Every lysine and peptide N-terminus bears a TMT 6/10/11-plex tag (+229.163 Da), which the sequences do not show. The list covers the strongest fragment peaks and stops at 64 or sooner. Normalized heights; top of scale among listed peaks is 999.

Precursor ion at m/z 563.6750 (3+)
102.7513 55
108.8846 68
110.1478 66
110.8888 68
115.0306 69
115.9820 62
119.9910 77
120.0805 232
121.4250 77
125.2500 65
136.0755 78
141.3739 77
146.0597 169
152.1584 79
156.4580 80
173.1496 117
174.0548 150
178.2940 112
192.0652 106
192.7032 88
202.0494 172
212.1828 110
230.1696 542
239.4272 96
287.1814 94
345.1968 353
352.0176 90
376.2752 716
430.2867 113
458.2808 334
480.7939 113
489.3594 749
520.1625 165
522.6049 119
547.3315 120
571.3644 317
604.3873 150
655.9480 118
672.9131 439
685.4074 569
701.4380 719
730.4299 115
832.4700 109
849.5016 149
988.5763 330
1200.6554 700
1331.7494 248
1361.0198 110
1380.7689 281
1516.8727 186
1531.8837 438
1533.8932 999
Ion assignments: 376.2752 = y1+, 489.3594 = y2+, 604.3873 = y3+, 701.4380 = y4+, 672.9131 = y9++, 345.1968 = b1+, 458.2808 = b2+, 571.3644 = b3+, 685.4074 = b4+, 832.4700 = b5+, 988.5763 = b6+, 1200.6554 = b8+, 430.2867 = a2+, 120.0805 = F immonium, 230.1696 = intact tag
First choice: DLLNFRPDLK
Confidence in the match: 99%
Chemical formula: C72[13C]8H131N17[15N]2O20 | Matched intensity: 54% | Backbone bonds with an ion: 9 of 9 | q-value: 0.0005

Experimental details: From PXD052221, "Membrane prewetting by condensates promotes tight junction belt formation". Taxonomy: Canis lupus familiaris. The proteins underwent trypsin digestion. Which instrument? Orbitrap Fusion Lumos.